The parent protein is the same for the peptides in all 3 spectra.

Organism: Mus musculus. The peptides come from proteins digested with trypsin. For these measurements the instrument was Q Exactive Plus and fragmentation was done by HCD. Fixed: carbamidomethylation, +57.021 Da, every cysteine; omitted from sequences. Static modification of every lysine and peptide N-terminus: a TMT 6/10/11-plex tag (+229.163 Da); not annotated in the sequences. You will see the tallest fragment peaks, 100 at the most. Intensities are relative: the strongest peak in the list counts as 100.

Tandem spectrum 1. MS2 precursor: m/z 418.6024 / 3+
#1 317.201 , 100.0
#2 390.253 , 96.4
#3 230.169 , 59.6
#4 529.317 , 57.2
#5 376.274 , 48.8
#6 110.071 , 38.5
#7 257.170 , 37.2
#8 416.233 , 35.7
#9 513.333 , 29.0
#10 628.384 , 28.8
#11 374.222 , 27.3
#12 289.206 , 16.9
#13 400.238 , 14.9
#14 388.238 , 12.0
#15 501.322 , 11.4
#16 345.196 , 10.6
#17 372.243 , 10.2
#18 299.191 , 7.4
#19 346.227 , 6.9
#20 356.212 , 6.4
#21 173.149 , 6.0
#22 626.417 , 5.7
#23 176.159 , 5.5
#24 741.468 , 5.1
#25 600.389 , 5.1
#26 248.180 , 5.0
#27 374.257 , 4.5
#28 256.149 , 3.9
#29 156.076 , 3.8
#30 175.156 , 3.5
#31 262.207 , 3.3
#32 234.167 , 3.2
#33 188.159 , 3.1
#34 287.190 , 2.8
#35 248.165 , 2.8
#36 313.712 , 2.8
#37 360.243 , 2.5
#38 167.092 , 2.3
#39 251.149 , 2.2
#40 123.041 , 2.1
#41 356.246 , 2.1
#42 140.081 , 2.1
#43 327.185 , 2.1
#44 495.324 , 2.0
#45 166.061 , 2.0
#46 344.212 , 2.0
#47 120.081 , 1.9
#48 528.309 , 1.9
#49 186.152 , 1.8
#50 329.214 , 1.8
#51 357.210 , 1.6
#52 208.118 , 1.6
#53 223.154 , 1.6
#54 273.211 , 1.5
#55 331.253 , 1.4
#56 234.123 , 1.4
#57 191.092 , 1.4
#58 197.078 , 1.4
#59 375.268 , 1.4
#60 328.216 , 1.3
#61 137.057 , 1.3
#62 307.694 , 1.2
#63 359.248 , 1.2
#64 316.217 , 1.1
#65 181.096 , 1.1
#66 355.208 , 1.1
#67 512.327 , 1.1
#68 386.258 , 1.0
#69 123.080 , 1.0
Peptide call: DALVLHK
Reliability: very strong, 99%
Marked peaks: a1 (317.201), cleaved tag (230.169), b3 (529.317), y1 (376.274), Imm-H (110.071), y2++ (257.170), b2 (416.233), y2 (513.333), b4 (628.384), a2 (388.238), a3 (501.322), b1 (345.196), y3 (626.417), b5 (741.468), a4 (600.389), y3++ (313.712), LH internal (251.149), y2-H2O (495.324), LH-CO internal (223.154), y1-NH3 (359.248)

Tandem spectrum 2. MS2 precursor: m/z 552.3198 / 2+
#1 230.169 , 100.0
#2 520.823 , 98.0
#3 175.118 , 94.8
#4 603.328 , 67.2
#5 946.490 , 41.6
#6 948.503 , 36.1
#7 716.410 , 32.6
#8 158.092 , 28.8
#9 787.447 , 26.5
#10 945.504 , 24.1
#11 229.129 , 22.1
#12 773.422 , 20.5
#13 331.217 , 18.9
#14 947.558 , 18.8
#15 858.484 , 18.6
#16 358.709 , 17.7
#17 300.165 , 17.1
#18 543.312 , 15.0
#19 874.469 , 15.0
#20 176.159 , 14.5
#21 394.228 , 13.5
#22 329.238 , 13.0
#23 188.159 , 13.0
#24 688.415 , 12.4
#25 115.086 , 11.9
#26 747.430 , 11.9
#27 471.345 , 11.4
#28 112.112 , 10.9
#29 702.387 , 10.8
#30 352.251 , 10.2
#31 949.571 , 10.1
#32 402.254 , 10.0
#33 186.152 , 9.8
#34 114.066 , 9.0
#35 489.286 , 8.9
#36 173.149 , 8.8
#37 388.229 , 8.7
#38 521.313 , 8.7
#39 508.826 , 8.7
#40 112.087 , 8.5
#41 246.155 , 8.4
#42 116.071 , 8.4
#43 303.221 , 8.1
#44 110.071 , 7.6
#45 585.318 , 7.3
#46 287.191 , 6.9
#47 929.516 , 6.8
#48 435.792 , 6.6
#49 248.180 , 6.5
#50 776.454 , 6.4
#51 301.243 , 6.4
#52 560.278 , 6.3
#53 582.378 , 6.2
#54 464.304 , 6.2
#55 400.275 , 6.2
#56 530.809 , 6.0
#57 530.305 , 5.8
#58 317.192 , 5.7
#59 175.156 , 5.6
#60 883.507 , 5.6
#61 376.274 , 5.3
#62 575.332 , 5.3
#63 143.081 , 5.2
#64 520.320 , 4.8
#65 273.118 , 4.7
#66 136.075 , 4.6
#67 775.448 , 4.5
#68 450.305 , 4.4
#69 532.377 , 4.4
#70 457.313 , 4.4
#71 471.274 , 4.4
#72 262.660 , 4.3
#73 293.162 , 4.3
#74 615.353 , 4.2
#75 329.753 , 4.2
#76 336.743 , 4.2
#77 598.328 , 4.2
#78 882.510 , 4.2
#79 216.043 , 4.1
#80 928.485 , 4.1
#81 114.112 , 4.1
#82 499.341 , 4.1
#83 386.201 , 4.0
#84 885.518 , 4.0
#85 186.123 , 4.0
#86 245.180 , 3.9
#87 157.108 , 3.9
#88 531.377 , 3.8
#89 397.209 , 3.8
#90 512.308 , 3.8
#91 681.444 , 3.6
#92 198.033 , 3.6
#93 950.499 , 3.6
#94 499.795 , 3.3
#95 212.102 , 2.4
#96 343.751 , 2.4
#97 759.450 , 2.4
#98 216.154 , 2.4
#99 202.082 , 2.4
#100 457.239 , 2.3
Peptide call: TASNLAAAR
Reliability: very strong, 99%
Marked peaks: cleaved tag (230.169), y1 (175.118), b4 (603.328), b5 (716.410), y1-NH3 (158.092), b6 (787.447), y2-NH3 (229.129), y8 (773.422), b1 (331.217), b7 (858.484), y3-NH3 (300.165), parent-H2O++ (543.312), a5 (688.415), y7 (702.387), b2 (402.254), b3 (489.286), y4 (388.229), Imm-R-NH3 (112.087), y2 (246.155), a1 (303.221), b4-H2O (585.318), b8 (929.516), y3 (317.192), a4 (575.332), ASN internal (273.118), b3-H2O (471.274), y6 (615.353), y6-NH3 (598.328), ASNL internal (386.201), y1-H2O (157.108), a6 (759.450)

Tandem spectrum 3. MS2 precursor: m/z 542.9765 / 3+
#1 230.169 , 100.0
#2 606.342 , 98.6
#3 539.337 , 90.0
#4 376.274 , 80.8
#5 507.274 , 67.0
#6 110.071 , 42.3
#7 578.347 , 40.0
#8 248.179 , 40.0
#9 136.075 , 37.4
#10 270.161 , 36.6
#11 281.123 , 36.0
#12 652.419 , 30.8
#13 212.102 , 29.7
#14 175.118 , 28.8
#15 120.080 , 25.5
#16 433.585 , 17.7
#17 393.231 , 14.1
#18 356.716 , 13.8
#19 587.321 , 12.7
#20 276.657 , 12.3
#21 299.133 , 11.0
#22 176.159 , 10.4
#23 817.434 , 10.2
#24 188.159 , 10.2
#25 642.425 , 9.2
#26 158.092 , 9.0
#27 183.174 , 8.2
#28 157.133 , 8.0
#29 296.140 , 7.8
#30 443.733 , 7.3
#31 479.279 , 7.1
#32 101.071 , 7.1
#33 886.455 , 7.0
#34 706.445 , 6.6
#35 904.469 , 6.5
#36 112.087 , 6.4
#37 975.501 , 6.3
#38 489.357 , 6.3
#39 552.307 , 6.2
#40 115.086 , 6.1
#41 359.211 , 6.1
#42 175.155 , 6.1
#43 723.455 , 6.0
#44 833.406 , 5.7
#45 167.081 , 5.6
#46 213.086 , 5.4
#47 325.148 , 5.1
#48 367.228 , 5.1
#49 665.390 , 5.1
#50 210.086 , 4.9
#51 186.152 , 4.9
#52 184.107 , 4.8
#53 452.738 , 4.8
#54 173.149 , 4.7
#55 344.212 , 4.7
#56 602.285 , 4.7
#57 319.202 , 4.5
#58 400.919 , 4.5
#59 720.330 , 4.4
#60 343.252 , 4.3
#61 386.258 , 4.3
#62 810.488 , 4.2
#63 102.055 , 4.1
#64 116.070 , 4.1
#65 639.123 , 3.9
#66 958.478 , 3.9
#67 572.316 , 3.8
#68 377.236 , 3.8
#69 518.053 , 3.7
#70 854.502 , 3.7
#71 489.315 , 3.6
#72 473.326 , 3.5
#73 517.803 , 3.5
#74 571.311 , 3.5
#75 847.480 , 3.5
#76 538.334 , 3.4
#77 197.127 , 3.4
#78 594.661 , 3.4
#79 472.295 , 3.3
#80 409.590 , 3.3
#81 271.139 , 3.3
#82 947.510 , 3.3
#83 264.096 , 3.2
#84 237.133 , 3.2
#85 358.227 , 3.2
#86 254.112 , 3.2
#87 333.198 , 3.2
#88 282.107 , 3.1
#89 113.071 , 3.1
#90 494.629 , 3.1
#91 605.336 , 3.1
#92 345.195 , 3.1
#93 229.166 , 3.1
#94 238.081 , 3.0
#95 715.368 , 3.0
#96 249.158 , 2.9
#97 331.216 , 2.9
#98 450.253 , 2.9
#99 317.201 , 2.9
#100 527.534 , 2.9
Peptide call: YNVPNSAIYK
Reliability: very strong, 99%
Marked peaks: cleaved tag (230.169), b3 (606.342), y2 (539.337), y1 (376.274), b2 (507.274), a3 (578.347), Imm-Y (136.075), PNS-H2O internal (281.123), y3 (652.419), PN internal (212.102), b1 (393.231), PNS internal (299.133), b5 (817.434), a2 (479.279), b6-H2O (886.455), b6 (904.469), b7 (975.501), y4 (723.455), PN-CO internal (184.107), y5 (810.488), b7-NH3 (958.478), VP internal (197.127), a7 (947.510)

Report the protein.
Protein polybromo-1 (Pbrm1, Q8BSQ9).